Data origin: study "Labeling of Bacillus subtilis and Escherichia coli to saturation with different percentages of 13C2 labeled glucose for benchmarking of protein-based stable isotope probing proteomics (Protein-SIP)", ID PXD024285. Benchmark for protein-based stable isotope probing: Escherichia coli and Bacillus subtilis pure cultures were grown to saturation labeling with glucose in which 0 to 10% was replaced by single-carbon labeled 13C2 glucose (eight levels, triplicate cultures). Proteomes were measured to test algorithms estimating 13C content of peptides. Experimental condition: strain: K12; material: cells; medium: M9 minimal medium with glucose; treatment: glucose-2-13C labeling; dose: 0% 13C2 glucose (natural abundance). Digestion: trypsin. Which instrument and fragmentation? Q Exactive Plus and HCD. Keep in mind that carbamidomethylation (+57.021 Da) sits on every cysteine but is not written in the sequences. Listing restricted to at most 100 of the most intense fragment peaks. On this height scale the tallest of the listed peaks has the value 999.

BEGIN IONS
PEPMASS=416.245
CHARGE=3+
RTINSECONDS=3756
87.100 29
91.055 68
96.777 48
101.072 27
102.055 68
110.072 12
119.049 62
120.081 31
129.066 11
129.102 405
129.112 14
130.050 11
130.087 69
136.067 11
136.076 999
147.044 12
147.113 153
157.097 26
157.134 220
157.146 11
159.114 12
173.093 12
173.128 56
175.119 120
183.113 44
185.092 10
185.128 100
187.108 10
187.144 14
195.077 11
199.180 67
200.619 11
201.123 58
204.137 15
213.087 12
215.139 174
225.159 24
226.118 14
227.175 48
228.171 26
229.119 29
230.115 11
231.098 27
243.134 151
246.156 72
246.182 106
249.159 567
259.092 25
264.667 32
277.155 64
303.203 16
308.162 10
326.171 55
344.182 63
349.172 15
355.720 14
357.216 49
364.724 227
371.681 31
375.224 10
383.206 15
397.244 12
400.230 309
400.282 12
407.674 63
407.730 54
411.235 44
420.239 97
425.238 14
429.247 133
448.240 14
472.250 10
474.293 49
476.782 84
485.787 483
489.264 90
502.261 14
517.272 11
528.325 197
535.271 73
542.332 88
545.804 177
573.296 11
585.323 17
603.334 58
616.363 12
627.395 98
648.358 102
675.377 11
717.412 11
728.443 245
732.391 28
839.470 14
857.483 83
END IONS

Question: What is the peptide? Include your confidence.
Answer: YILETVKPQR
Assignment confidence: very strong

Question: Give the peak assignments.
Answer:
175.119	y_1+
400.230	y_3+
200.619	y_3++
528.325	y_4+
264.667	y_4++
627.395	y_5+
728.443	y_6+
364.724	y_6++
857.483	y_7+
429.247	y_7++
485.787	y_8++
542.332	y_9++
277.155	b_2+
383.206	y_3-NH3+
355.720	y_6-H2O++
839.470	y_7-H2O+
420.239	y_7-H2O++
476.782	y_8-H2O++
249.159	a_2+
173.128	TV-CO internal
183.113	TV-H2O internal
199.180	IL-CO internal
201.123	TV internal
213.087	ET-H2O internal
215.139	LE-CO internal
226.118	PQ internal
227.175	IL internal
228.171	VK internal
231.098	ET internal
243.134	LE internal
326.171	LET-H2O internal
344.182	LET internal
101.072	Imm-Q
102.055	Imm-E
129.112	Imm-R
136.076	Imm-Y

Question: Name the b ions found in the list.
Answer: b2.

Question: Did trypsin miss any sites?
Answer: The peptide contains none.

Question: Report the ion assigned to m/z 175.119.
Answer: The peak at m/z 175.119 is assigned to y_1+, which represents the last residue (R), charge 1+.

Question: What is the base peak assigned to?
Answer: What appears at m/z 136.076 is Imm-Y, namely the immonium ion of tyrosine.